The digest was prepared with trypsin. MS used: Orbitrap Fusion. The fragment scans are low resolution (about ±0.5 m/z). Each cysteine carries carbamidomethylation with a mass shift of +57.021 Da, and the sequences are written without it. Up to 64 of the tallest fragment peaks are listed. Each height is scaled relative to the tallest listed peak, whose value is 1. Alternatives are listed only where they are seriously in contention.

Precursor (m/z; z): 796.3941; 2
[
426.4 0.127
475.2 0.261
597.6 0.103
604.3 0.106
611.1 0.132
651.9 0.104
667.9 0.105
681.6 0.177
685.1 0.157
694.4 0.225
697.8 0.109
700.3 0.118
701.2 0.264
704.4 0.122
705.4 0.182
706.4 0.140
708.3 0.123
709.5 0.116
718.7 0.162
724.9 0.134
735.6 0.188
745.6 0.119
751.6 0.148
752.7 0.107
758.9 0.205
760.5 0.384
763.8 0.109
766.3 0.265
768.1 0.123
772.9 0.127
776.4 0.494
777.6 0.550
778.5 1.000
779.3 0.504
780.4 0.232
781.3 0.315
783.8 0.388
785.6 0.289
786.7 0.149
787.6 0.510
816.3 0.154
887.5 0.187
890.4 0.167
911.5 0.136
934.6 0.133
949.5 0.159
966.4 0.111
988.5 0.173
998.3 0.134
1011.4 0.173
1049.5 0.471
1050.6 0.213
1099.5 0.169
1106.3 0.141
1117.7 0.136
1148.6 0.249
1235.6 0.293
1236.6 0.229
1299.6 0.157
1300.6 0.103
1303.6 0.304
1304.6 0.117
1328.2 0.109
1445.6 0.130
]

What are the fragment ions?
787.6 -> p-18(2+) | 776.4 -> y7 | 1049.5 -> y10 | 1235.6 -> y12 | 475.2 -> y4 | 1148.6 -> y11 | 1236.6 -> y12 13C | 1050.6 -> y10 13C | 705.4 -> y6 | 988.5 -> b11 | 1099.5 -> b12-18 | 1299.6 -> b14-18 | 816.3 -> b9 | 934.6 -> y9 | 1445.6 -> b15 | 604.3 -> y5 | 667.9 -> y13(2+) | 1300.6 -> b14-18 13C

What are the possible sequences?
DAAVSVDSAATETVQK
Assignment confidence: very strong